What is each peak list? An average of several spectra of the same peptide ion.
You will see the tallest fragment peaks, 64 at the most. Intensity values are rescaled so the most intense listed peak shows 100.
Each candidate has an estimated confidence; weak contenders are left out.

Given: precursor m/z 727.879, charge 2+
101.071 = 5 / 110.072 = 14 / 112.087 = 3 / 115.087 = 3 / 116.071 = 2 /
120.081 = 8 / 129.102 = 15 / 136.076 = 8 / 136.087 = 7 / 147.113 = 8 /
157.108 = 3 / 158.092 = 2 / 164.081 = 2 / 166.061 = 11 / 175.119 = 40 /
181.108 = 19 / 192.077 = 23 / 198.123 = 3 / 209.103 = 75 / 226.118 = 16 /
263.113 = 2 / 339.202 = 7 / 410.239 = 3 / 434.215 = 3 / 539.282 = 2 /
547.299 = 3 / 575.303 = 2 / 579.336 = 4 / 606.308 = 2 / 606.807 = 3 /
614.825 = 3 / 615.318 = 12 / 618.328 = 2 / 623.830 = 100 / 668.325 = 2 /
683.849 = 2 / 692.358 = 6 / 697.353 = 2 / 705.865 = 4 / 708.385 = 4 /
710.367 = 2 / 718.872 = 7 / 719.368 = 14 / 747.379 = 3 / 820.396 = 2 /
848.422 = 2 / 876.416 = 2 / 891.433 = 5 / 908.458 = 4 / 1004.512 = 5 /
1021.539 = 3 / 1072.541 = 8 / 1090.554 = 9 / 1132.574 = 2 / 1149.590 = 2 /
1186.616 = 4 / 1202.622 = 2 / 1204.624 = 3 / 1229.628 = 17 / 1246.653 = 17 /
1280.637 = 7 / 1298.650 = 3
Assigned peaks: y10²⁺ (623.830), b2 (209.103), y1 (175.119), a2 (181.108), y10 (1246.653), y10-NH3 (1229.628), int(PQ) (226.118), prec-NH3²⁺ (719.368), Imm-H (110.072), y10-NH3²⁺ (615.318), Imm-F (120.081), b11 (1280.637), int(PQL) (339.202), prec-H2O²⁺ (718.872), y11²⁺ (692.358), y8-NH3 (1004.512), Imm-Q (101.071), y7-NH3 (891.433), y7 (908.458), y4 (579.336), y5 (708.385), b7 (747.379), Imm-R-NH3 (112.087), y10-H2O²⁺ (614.825), b4 (434.215), int(PQ-CO) (198.123), y8 (1021.539), b5 (547.299), y1-H2O (157.108), int(PQLA) (410.239), int(PQLAE) (539.282), b8 (876.416), y9-NH3 (1132.574), y11-NH3²⁺ (683.849), y1-NH3 (158.092), int(PQLAEE) (668.325), y9²⁺ (575.303), y9 (1149.590), b6 (618.328), y6-NH3 (820.396), a8 (848.422)
First choice: AHPQLAEEFTRR - 99%
Molecular formula: C63H99N21O19; Matched intensity: 78%; Cleavages seen: 9 of 11; Protein match: Transketolase 2 (tktB, P33570); Position in protein: 316-327; Taxon: Escherichia coli; Order not fixed by the main ion series: F9-R11

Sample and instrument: The biological source of the sample is Escherichia coli. Fragmented using HCD.